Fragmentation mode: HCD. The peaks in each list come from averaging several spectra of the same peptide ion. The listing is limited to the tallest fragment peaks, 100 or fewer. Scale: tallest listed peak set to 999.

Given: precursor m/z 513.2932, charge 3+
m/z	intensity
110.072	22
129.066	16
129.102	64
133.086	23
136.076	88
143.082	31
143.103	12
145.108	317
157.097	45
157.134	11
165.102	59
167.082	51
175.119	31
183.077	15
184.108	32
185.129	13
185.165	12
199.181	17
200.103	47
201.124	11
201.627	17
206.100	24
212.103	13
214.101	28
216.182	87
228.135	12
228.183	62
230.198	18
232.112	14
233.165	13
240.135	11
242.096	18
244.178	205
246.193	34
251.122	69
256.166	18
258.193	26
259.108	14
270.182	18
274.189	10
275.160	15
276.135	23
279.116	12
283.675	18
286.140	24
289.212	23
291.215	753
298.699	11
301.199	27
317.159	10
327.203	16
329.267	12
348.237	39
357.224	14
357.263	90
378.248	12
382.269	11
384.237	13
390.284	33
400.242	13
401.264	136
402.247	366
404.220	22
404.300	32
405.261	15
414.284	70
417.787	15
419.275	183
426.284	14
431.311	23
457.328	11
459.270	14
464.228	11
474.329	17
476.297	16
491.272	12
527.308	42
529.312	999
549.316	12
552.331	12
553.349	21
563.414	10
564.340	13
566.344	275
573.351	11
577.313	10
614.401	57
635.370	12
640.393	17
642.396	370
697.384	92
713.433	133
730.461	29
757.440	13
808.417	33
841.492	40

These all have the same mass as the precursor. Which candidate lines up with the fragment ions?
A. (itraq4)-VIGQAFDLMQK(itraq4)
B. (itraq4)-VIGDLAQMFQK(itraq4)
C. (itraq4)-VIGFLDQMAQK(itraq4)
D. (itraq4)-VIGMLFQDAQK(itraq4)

Option: B; peptide: (itraq4)-VIGDLAQMFQK(itraq4). Count the b and y ions that match: 5 for A, 12 for B, 5 for C and 5 for D.

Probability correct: 99%
Peak labels: {"y1": 291.215, "y2": 419.275, "y3": 566.344, "y3^2": 283.675, "y4": 697.384, "b1": 244.178, "b2": 357.263, "b3": 414.284, "b4": 529.312, "b5": 642.396, "b6": 713.433, "b7": 841.492, "y1-17": 274.189, "y2-18": 401.264, "y2-17": 402.247, "y2-17^2": 201.627, "y3-17": 549.316, "y3-17^2": 275.160, "y5-17": 808.417, "a1": 216.182, "a2": 329.267, "a5": 614.401, "LA-28 internal": 157.134, "LA internal": 185.129, "AQ internal": 200.103, "MF-28 internal": 251.122, "FQ internal": 276.135, "MF internal": 279.116, "IGD internal": 286.140, "cleaved tag": 145.108}